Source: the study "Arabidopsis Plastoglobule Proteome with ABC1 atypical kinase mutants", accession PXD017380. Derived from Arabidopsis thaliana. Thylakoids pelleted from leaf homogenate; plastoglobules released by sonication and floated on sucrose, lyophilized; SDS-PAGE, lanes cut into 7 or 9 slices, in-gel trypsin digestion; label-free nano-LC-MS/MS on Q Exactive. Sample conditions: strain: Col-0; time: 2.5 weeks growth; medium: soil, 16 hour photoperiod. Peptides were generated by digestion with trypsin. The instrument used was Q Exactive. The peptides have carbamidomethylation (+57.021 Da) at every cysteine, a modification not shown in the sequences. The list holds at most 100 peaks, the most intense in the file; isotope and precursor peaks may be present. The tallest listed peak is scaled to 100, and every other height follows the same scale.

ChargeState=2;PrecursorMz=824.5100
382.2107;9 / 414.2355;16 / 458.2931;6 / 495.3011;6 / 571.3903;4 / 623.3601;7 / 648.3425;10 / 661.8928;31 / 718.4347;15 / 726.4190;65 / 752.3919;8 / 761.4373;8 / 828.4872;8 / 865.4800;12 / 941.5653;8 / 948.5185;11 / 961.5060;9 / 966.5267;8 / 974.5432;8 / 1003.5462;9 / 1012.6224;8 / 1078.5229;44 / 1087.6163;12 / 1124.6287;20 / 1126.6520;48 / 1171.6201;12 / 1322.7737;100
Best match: IVLPVNALQELTLPK
Estimated probability: 99%
PTMs: none | Matched intensity: 47% | Residues whose order the peaks leave open: I1-V2, P4-V5, Q9-E10, T12-K15
Annotation: 382.2107 [PVNA internal], 458.2931 [y4+], 571.3903 [y5+], 661.8928 [y12++], 718.4347 [y13++], 828.4872 [y7+], 941.5653 [y8+], 1012.6224 [y9+], 1126.6520 [y10+], 1322.7737 [y12+]